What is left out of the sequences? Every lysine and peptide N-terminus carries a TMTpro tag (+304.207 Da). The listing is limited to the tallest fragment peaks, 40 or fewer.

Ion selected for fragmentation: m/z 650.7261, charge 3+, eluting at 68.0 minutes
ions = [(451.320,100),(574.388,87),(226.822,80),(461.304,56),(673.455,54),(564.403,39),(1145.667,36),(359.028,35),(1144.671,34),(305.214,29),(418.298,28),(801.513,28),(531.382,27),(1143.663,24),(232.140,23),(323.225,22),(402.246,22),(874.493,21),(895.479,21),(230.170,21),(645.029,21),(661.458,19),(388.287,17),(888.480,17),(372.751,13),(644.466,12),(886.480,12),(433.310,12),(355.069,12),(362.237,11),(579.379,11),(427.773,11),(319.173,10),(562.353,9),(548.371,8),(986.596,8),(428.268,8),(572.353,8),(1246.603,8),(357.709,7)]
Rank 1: GVIVQYGGQT(-h2o)PLK (0.90)
Modified residues: dehydration on T10 | Formula: C78[13C]14H150N18[15N]4O23 | Theoretical neutral mass: 1949.1595 Da | Backbone bonds with an ion: 10 of 12 | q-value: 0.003 | Measured neutral mass: 1949.156 Da | Order not fixed by the main ion series: G7-Q9
Annotation: {"y1+ +K": 451.320, "y2+ +L": 564.403, "y3+ +P": 661.458, "y4++ +T(-h2o)": 372.751, "y7+ +GGQ": 986.596, "b1+ +G": 362.237, "b2+ +V": 461.304, "b3+ +I": 574.388, "b4+ +V": 673.455, "b5+ +Q": 801.513, "y5-H2O++": 427.773, "y5-NH3++": 428.268, "a2+": 433.310, "whole tag": 305.214}

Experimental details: Enzymatic digestion was performed using trypsin. Spectra were acquired on Orbitrap Fusion Lumos.